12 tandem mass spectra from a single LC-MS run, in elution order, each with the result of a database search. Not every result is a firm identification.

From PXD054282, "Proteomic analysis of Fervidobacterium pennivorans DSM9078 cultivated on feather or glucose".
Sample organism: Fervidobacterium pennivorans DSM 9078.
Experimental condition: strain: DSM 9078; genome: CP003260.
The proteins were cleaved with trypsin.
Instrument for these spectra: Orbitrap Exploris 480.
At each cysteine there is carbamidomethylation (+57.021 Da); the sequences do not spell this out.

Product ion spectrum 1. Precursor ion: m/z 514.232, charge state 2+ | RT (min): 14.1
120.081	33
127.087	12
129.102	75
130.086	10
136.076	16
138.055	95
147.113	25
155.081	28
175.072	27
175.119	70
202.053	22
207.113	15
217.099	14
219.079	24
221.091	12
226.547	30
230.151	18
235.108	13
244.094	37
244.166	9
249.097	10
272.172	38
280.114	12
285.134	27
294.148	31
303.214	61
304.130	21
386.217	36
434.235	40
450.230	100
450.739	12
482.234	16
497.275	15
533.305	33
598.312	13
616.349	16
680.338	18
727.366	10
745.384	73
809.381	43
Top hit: AM[Oxidation]EM[Oxidation]VSTAR
Estimated confidence: confident, 99%
Modified residues: oxidation on M2 and oxidation on M4; Elemental formula: C39H70N12O16S2; Protein match: ATP synthase gamma chain (atpG, H9UB86); Position in protein: 25-33
Assigned peaks: 175.119 [y1], 434.235 [y4], 533.305 [y5], 680.338 [y6], 809.381 [y7], 219.079 [b2], 745.384 [y7-CH4SO], 155.081 [b2-CH4SO], 482.234 [parent-CH4SO 2+]

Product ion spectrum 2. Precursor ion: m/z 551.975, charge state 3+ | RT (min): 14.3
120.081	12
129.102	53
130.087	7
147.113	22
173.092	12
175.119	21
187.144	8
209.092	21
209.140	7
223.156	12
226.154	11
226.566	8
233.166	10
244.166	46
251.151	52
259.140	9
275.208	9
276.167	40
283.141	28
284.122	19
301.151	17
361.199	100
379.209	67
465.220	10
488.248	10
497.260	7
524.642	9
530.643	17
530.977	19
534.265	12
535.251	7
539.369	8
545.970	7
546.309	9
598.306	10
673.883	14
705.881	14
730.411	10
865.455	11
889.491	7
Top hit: RVIVAM[Oxidation]THTAKGEPK
Estimated confidence: fairly confident, 90%
Modified residues: oxidation on M6; Elemental formula: C71H124N22O21S; Protein match: 3-oxoacid CoA-transferase, B subunit (Ferpe_0537, H9UAY2); Position in protein: 139-153
Assigned peaks: 147.113 [y1], 244.166 [y2], 730.411 [y7], 539.369 [b5], 705.881 [b13 2+], 129.102 [y1-H2O], 130.087 [y1-NH3], 120.081 [b2-NH3 2+], 226.154 [b4-NH3 2+], 530.643 [parent-CH4SO 3+], 545.970 [parent-H2O 3+], 530.977 [parent-CH4SO 3+ M+1], 546.309 [parent-H2O 3+ M+1]

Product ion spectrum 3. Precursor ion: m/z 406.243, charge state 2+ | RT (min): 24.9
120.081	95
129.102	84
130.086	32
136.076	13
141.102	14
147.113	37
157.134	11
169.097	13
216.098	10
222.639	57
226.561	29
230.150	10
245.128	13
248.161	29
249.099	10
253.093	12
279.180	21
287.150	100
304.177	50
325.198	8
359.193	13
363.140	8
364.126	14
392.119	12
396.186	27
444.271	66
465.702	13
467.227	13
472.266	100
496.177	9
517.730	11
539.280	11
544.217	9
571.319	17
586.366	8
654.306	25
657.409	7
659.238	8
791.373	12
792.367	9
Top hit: GPAVQALR
Estimated confidence: fairly confident, 90%
Modified residues: none; Elemental formula: C35H62N12O10; Protein match: tRNA uridine 5-carboxymethylaminomethyl modification enzyme MnmG (mnmG, H9UET2); Position in protein: 100-107
Assigned peaks: 586.366 [y5], 657.409 [y6]

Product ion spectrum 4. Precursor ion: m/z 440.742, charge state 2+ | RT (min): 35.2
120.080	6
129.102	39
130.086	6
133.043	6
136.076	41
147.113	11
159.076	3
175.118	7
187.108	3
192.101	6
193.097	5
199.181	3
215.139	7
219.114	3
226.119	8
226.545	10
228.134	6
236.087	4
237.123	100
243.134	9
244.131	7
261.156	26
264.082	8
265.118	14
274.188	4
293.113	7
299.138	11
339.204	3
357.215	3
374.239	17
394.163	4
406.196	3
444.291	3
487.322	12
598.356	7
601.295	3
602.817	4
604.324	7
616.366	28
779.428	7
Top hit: TYEILNK
Estimated confidence: confident, 99%
Modified residues: none; Elemental formula: C40H65N9O13; Protein match: mannose-1-phosphate guanylyltransferase (Ferpe_0149, H9U9V9); Position in protein: 224-230
Assigned peaks: 147.113 [y1], 261.156 [y2], 374.239 [y3], 487.322 [y4], 616.366 [y5], 779.428 [y6], 265.118 [b2], 394.163 [b3], 129.102 [y1-H2O], 130.086 [y1-NH3], 244.131 [y2-NH3], 357.215 [y3-NH3], 598.356 [y5-H2O], 237.123 [a2], 215.139 [internal EI-CO], 228.134 [internal LN], 243.134 [internal EI], 293.113 [internal YE], 406.196 [internal YEI], 136.076 [immonium Y]

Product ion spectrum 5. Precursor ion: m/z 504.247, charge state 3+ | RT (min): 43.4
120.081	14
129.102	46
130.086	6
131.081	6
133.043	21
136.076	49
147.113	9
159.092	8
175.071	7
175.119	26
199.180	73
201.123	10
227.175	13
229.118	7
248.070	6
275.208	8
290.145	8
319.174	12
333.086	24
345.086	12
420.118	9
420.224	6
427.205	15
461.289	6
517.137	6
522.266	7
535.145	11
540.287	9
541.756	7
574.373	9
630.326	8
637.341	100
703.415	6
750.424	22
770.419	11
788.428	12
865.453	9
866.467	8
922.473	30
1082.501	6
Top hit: LIDSCGDIPLHDR
Estimated confidence: confident, 99%
Modified residues: only the fixed ones; Elemental formula: C63H103N19O22S; Protein match: AICAR transformylase/IMP cyclohydrolase PurH (Ferpe_1480, H9UDF6); Position in protein: 156-168
Assigned peaks: 175.119 [y1], 290.145 [y2], 427.205 [y3], 540.287 [y4], 637.341 [y5], 319.174 [y5 2+], 750.424 [y6], 865.453 [y7], 922.473 [y8], 1082.501 [y9], 541.756 [y9 2+], 227.175 [b2], 199.180 [a2], 201.123 [internal ID-CO], 229.118 [internal ID], 248.070 [internal SC], 333.086 [internal CGD], 420.118 [internal DSCG], 461.289 [internal IPLH], 133.043 [immonium C(cam)]

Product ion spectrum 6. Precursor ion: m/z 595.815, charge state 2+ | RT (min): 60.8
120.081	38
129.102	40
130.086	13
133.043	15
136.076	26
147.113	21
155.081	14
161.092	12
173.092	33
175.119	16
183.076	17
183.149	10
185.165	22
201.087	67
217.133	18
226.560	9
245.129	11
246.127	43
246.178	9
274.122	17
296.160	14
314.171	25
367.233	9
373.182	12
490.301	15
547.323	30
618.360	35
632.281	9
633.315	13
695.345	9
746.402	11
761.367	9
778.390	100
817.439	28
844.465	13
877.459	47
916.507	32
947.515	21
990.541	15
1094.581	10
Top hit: EALVCAGPFVK
Estimated confidence: confident, 99%
Modified residues: only the fixed ones; Elemental formula: C54H87N13O15S; Protein match: 1-deoxy-D-xylulose 5-phosphate reductoisomerase (dxr, H9UCY6); Position in protein: 115-125
Assigned peaks: 147.113 [y1], 246.178 [y2], 490.301 [y4], 547.323 [y5], 618.360 [y6], 778.390 [y7], 877.459 [y8], 990.541 [y9], 201.087 [b2], 314.171 [b3], 129.102 [y1-H2O], 130.086 [y1-NH3], 761.367 [y7-NH3], 183.076 [b2-H2O], 296.160 [b3-H2O], 173.092 [a2], 155.081 [internal GP], 217.133 [internal PF-CO], 245.129 [internal PF], 120.081 [immonium F], 133.043 [immonium C(cam)]
Likely co-fragmented peptide: CLVAISEEIR/2 at m/z 595.31, with 175.119 [y1], 274.122 [b2], 633.315 [y5], 746.402 [y6], 817.439 [y7], 916.507 [y8]

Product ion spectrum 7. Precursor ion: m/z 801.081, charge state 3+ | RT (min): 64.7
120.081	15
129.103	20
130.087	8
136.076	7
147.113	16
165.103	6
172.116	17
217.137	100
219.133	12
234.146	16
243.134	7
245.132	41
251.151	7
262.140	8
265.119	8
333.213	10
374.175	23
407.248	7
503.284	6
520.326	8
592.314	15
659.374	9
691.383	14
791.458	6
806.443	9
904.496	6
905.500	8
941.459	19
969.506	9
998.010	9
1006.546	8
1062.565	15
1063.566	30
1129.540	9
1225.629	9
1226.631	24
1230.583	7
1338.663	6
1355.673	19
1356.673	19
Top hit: VGIHLPEKFDRIPYEEAMEK
Estimated confidence: tentative, 60%
Assigned peaks: 147.113 [y1], 941.459 [y15 2+], 520.326 [b5], 130.087 [y1-NH3], 129.103 [a2], 120.081 [immonium F], 136.076 [immonium Y]
Likely co-fragmented peptide: MIEYGTNVVCVVSK/2 at m/z 799.90, with 234.146 [y2], 245.132 [b2], 333.213 [y3], 374.175 [b3], 592.314 [y5], 691.383 [y6], 904.496 [y8], 1062.565 [y10], 1225.629 [y11]

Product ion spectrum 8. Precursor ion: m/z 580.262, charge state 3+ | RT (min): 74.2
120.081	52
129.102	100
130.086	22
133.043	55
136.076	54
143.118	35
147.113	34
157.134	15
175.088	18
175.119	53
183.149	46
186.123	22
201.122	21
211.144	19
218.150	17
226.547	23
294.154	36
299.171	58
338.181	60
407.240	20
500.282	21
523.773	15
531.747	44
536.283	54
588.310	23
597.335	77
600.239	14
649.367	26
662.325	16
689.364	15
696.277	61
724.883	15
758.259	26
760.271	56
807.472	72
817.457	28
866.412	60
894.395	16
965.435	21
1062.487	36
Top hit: GVHIEICGICM[Oxidation]DYR
Estimated confidence: confident, 99%
Modified residues: oxidation on M11; Elemental formula: C72H115N21O23S3; Protein match: Uncharacterized protein (Ferpe_0829, H9UBQ2); Position in protein: 70-83
Assigned peaks: 175.119 [y1], 338.181 [y2], 600.239 [y4], 760.271 [y5], 294.154 [b3], 407.240 [b4], 536.283 [b5], 649.367 [b6], 866.412 [b8], 696.277 [y5-CH4SO], 129.102 [a2], 133.043 [immonium C(cam)], 136.076 [immonium Y]
Likely co-fragmented peptide: TGKVGFIGGIPIPPVER/3 at m/z 579.67, with 500.282 [y4], 597.335 [y5], 807.472 [y7], 817.457 [b9]

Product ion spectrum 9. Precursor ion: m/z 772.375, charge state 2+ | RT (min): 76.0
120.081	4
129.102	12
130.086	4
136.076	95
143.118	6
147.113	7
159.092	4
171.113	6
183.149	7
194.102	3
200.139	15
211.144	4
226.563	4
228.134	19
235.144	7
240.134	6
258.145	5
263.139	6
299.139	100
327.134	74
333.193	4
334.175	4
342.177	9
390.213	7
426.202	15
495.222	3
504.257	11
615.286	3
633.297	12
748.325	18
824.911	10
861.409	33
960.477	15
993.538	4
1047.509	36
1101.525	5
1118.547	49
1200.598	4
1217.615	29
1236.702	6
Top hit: YYVASVLDENGWK
Estimated confidence: confident, 99%
Modified residues: none; Elemental formula: C72H102N16O22; Protein match: Beta-galactosidase (Ferpe_0848, H9UBS1); Position in protein: 542-554
Assigned peaks: 147.113 [y1], 333.193 [y2], 390.213 [y3], 504.257 [y4], 633.297 [y5], 748.325 [y6], 861.409 [y7], 960.477 [y8], 1047.509 [y9], 1118.547 [y10], 1217.615 [y11], 327.134 [b2], 426.202 [b3], 129.102 [y1-H2O], 130.086 [y1-NH3], 615.286 [y5-H2O], 1101.525 [y10-NH3], 1200.598 [y11-NH3], 299.139 [a2], 143.118 [internal VA-CO], 171.113 [internal VA], 235.144 [internal YV-CO], 240.134 [internal VAS-H2O], 258.145 [internal VAS], 263.139 [internal YV], 334.175 [internal YVA], 136.076 [immonium Y], 159.092 [immonium W]

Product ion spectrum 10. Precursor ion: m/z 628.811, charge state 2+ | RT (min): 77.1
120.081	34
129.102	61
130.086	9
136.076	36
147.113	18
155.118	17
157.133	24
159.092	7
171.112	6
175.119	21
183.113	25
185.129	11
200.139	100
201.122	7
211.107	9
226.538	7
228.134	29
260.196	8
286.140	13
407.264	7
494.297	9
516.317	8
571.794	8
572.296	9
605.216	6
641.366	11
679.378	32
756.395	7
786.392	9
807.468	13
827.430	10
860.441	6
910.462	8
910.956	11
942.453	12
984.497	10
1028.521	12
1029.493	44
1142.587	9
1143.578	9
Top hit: NLSDADFSFIK
Estimated confidence: confident, 99%
Modified residues: none; Elemental formula: C57H85N13O19; Protein match: CoA-binding protein (Ferpe_0933, H9UC01); Position in protein: 108-118
Assigned peaks: 147.113 [y1], 260.196 [y2], 407.264 [y3], 494.297 [y4], 641.366 [y5], 756.395 [y6], 827.430 [y7], 942.453 [y8], 1029.493 [y9], 1142.587 [y10], 571.794 [y10 2+], 228.134 [b2], 129.102 [y1-H2O], 130.086 [y1-NH3], 211.107 [b2-NH3], 200.139 [a2], 183.113 [internal LS-H2O], 201.122 [internal LS], 120.081 [immonium F], 572.296 [y10 2+ M+1]

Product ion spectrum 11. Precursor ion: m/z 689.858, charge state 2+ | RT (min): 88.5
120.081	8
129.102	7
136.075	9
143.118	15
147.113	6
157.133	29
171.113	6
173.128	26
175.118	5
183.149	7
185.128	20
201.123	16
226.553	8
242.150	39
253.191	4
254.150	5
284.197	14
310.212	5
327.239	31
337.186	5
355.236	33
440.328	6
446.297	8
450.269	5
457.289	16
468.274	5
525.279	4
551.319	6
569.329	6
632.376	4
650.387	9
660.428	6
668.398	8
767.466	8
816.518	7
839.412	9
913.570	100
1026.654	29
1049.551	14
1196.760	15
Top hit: SLEPLSDFLETK
Estimated confidence: fairly confident, 90%
Modified residues: none; Elemental formula: C62H99N13O22; Protein match: CRISPR system Cms endoribonuclease Csm3 (Ferpe_1552, H9UDM6); Position in protein: 118-129
Assigned peaks: 147.113 [y1], 839.412 [y7], 1049.551 [y9], 525.279 [y9 2+], 201.123 [b2], 129.102 [y1-H2O], 173.128 [a2], 120.081 [immonium F]

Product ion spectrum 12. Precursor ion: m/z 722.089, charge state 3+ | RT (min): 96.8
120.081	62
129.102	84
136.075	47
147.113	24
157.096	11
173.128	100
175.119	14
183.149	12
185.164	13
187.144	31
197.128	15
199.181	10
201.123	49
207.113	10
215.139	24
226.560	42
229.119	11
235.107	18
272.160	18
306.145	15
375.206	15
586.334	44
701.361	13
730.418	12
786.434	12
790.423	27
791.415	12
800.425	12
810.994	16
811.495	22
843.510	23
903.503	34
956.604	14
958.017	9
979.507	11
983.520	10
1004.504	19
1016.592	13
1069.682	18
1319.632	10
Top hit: ITNNTPLQNVLILLNKPMK
Estimated confidence: fairly confident, 90%
Modified residues: none; Elemental formula: C97H170N26O27S; Protein match: CRISPR-associated protein, Cmr1 family (Ferpe_1537, H9UDL2); Position in protein: 238-256
Assigned peaks: 147.113 [y1], 375.206 [y3], 730.418 [y6], 843.510 [y7], 956.604 [y8], 1069.682 [y9], 810.994 [y14 2+], 215.139 [b2], 129.102 [y1-H2O], 197.128 [b2-H2O], 187.144 [a2], 811.495 [y14 2+ M+1]
Likely co-fragmented peptide: SIAYAIKVDEAGFVDPWGVK/3 at m/z 722.38, with 201.123 [b2], 272.160 [b3], 586.334 [y5], 701.361 [y6], 800.425 [y7], 1319.632 [y12]